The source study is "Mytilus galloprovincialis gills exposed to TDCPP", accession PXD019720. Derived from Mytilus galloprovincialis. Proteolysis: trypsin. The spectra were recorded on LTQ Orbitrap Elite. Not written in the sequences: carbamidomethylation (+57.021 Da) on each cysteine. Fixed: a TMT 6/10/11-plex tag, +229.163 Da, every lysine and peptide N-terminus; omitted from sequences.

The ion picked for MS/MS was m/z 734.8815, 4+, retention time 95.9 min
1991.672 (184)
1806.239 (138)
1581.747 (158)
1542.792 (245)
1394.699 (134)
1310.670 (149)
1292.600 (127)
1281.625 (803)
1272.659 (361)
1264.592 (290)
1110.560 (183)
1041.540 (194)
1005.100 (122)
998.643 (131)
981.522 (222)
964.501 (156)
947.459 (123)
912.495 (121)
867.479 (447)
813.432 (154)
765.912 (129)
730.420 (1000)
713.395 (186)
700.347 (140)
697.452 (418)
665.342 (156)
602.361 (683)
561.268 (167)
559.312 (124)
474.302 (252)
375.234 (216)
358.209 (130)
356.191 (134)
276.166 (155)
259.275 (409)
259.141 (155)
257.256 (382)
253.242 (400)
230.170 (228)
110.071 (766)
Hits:
#1 ESDRIVEVN(deam)GVNIGNENHQQVVTR, probability 0.55
#2 none of these, probability 0.45
Marked peaks: imm H at 110.07; intact tag at 230.17; y2-NH3 at 259.14; y2 at 276.17; internal QQV at 356.19; y3-NH3 at 358.21; y3 at 375.23; y4 at 474.30; b3 at 561.27; y5 at 602.36; b10²⁺ at 665.34; b4-NH3 at 700.35; y6-NH3 at 713.40; y6 at 730.42; b5-NH3 at 813.43; y7 at 867.48; b6-NH3 at 912.50; y8-NH3 at 964.50; y8 at 981.52; b7-NH3 at 1041.54; y9 at 1110.56; y11-NH3 at 1264.59; b9 at 1272.66; y11 at 1281.63; y12 at 1394.70; b12 at 1542.79